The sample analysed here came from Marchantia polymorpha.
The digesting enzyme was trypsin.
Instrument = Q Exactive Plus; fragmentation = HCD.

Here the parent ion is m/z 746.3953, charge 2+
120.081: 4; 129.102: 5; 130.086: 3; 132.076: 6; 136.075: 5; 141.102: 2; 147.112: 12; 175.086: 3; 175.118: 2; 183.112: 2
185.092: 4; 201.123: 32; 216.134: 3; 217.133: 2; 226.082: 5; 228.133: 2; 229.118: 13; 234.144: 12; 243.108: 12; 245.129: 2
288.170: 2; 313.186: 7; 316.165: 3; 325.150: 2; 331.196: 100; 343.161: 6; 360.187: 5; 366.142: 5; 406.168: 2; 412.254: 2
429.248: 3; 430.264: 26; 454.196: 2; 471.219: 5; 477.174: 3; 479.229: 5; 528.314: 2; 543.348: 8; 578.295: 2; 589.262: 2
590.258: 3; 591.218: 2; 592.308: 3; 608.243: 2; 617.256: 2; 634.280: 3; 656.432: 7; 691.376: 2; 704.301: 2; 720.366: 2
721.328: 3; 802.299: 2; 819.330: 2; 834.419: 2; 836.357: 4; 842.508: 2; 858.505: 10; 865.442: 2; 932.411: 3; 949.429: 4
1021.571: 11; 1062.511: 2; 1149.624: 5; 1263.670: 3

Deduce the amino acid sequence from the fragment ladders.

The 2+ precursor at m/z 746.3953 corresponds to a neutral mass of 1490.776 Da.

From the C-terminus, the y series, with water plus one proton (19.018) as its origin:
y1 147.112: +128.094 = K
y2 234.144: +87.032 = S
y3 331.196: +97.052 = P
y4 430.264: +99.068 = V
y5 543.348: +113.084 = L/I
y6 656.432: +113.084 = L/I
y 858.505: +202.073 = a gap that fits A + M, or D + S (order open)
y 1021.571: +163.066 = Y
y 1149.624: +128.053 = Q
y 1263.670: +114.046 = N
Mass difference, last y ion to MH+: 228.11 = a gap that fits D + L/I, or E + V (order open)

b-ion series, N-terminus onward, starting at 1.007 (a proton):
b2 229.118: +228.111 = a gap that fits D + L/I, or E + V, or M + P (order open)
b3 343.161: +114.043 = N
b4 471.219: +128.058 = Q
b5 634.280: +163.061 = Y
b 836.357: +202.077 = a gap that fits A + M, or D + S, or T + T (order open)

Putting the steps together: {228.111}NQY{202.077}LLVPSK. This is not a full sequence. Mass does not tell L from I, so L stands for either.

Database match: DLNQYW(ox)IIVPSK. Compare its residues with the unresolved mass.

DL accounts for the 228.111 gap (calc. 228.111).
W(ox) accounts for the 202.077 gap (calc. 202.074).
Calculated mass 1490.777 Da; observed 1490.776 Da.

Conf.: 0.90
Peak annotations: y1-H2O+ 129.102, y1-NH3+ 130.086, Y immonium 136.075, y1+ 147.112, internal PS 185.092, a2+ 201.123, y2-H2O+ 216.134, internal LN 228.133, b2+ 229.118, y2+ 234.144, internal NQ 243.108, internal W(ox)I-CO 288.170, y3-H2O+ 313.186, internal W(ox)I 316.165, b3-H2O+ 325.150, y3+ 331.196, b3+ 343.161, internal YW(ox) 366.142, internal NQY 406.168, y4-H2O+ 412.254, internal W(ox)II 429.248, y4+ 430.264, b4-NH3+ 454.196, b4+ 471.219, internal YW(ox)I 479.229, internal W(ox)IIV 528.314, y5+ 543.348, internal YW(ox)II 592.308, internal NQYW(ox) 608.243, b5-NH3+ 617.256, b5+ 634.280, y6+ 656.432, b6-NH3+ 819.330, b6+ 836.357, y7+ 858.505, b7-NH3+ 932.411, y8+ 1021.571, y9+ 1149.624, y10+ 1263.670